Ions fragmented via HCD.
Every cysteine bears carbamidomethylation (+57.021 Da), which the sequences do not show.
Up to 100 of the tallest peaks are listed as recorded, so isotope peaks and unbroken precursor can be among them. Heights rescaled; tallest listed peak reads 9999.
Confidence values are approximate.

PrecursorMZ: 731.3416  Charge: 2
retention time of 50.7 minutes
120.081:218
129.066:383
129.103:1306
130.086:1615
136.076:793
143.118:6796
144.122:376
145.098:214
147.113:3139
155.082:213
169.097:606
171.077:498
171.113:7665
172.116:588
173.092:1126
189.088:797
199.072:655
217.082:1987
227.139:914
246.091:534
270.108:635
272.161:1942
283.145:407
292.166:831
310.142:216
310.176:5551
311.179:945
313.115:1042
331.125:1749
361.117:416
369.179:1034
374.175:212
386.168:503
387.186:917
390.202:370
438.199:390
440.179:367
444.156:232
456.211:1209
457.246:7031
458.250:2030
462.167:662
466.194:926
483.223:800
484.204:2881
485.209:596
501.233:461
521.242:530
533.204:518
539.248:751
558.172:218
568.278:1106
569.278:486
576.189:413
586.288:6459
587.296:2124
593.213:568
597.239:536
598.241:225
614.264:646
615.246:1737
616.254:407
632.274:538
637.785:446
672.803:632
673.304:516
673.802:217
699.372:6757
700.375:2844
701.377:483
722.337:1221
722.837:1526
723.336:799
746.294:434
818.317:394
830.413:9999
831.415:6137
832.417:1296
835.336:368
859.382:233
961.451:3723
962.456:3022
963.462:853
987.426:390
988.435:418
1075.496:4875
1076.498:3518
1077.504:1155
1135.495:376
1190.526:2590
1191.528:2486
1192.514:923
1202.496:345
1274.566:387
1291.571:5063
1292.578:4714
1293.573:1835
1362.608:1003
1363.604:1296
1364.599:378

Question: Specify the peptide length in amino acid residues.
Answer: 12 residues long.

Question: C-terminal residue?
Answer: It is lysine (K).

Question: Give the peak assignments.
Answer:
y6: 830.413
b2: 171.113
y3: 457.246
a2: 143.118
y5: 699.372
y4: 586.288
y6 isotope: 831.415
y2: 310.176
y10: 1291.571
y8: 1075.496
y10 isotope: 1292.578
y7: 961.451
y8 isotope: 1076.498
y1: 147.113
y7 isotope: 962.456
b5-NH3: 484.204
y5 isotope: 700.375
y9: 1190.526
y9 isotope: 1191.528
y4 isotope: 587.296
y3 isotope: 458.250
int TD: 217.082
b3: 272.161
y10 2nd isotope: 1293.573
int TDN: 331.125
b6-NH3: 615.246
y1-NH3: 130.086
p-H2O 2+ isotope: 722.837
y1-H2O: 129.103
y6 2nd isotope: 832.417
y11 isotope: 1363.604
p-H2O 2+: 722.337
y8 2nd isotope: 1077.504
int AT: 173.092
y4-H2O: 568.278
int TDN-H2O: 313.115
b4-H2O: 369.179
y11: 1362.608
y2 isotope: 311.179
b4: 387.186
y7 2nd isotope: 963.462
y2-H2O: 292.166
b5-H2O: 483.223
p-H2O 2+ 2nd isotope: 723.336
int TD-CO: 189.088
immonium Y: 136.076
int TDNM: 462.167
int TD-H2O: 199.072
b6-H2O: 614.264
y11-H2O 2+: 672.803
b5-NH3 isotope: 485.209
b2 isotope: 172.116
b6: 632.274
int NM: 246.091
int MLEF: 521.242
y11-H2O 2+ isotope: 673.304
y4-H2O isotope: 569.278
y5 2nd isotope: 701.377
b5: 501.233
b9-H2O isotope: 988.435
int DNM: 361.117
b6-NH3 isotope: 616.254
b9-H2O: 987.426
y11 2nd isotope: 1364.599
a2 isotope: 144.122
int LEF: 390.202
int EFY: 440.179
immonium F: 120.081
y11-H2O 2+ 2nd isotope: 673.802
int AT-CO: 145.098
int AT-H2O: 155.082
int MLE: 374.175

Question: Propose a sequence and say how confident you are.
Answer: VATDNMMLEFYK
P(correct): 99%
Alternative assignments: none